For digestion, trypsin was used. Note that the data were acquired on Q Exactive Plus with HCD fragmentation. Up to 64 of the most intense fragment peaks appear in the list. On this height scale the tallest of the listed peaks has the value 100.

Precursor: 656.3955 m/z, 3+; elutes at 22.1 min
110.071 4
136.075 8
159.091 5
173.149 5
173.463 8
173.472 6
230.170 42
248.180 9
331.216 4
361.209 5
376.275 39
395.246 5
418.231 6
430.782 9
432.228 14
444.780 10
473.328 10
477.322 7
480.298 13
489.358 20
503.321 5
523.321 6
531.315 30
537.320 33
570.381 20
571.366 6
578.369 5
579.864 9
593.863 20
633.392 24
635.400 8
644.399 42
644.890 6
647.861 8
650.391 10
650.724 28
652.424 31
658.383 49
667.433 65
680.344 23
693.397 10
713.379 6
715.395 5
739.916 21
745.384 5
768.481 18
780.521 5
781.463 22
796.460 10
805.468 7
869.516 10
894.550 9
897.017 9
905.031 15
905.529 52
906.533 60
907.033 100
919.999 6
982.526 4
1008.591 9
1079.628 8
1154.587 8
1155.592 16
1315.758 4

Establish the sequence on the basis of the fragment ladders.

The neutral mass of the precursor (m/z 656.3955, 3+) is 1966.165 Da.

y-ion series, C-terminus onward, starting at 19.018 (water plus a proton):
y1 376.275: +357.257 = K(+229.16)
y2 489.358: +113.083 = L/I
y3 652.424: +163.066 = Y
y4 781.463: +129.039 = E
y5 894.550: +113.087 = L/I
y6 1008.591: +114.041 = N
y7 1079.628: +71.037 = A
The gap from the last y ion to the whole peptide (MH+) is 887.54, which corresponds to residues left unassigned

b ions in order from the N-terminus, measured from a proton (1.007):
b2 432.228: +431.221 = a gap that may be A + M, or D + S, after taking off the terminal +229.16 (this step gives no order)
b? 1315.758: +883.530 = residues left unassigned
(MH+ - H2O) less the final b ion: 633.40 = residues left unassigned

Across the two ladders, b 432.228 to the complement of y 1079.628: 456.32 = a gap that may be K(+229.16) + V (this step gives no order)

Combined: <431.221><456.32>ANLEYLK[TMT6plex]. These steps give only the mass of each gap. Leu and Ile weigh the same, so both are written L.

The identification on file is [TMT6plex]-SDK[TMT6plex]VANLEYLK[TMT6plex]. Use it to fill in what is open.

[TMT6plex]-SD accounts for the 431.221 gap (calc. 431.222).
K[TMT6plex]V accounts for the 456.32 gap (calc. 456.326).
Peptide mass: 1966.171 Da (calculated).

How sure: 0.99
Peaks accounted for:
376.28 → y1 +K[TMT6plex]
489.36 → y2 +L
652.42 → y3 +Y
781.46 → y4 +E
894.55 → y5 +L
1008.59 → y6 +N
1079.63 → y7 +A
768.48 → y9²⁺ +K[TMT6plex]V
432.23 → b2 +[TMT6plex]-SD
395.25 → b3²⁺ +K[TMT6plex]
444.78 → b4²⁺ +V
480.30 → b5²⁺ +A
537.32 → b6²⁺ +N
593.86 → b7²⁺ +L
1315.76 → b8 +E
658.38 → b8²⁺
739.92 → b9²⁺ +Y
796.46 → b10²⁺ +L
635.40 → y3-NH3
531.32 → y7-H2O²⁺
650.39 → prec-H2O³⁺
650.72 → prec-NH3³⁺
136.08 → Y immonium
230.17 → tag ion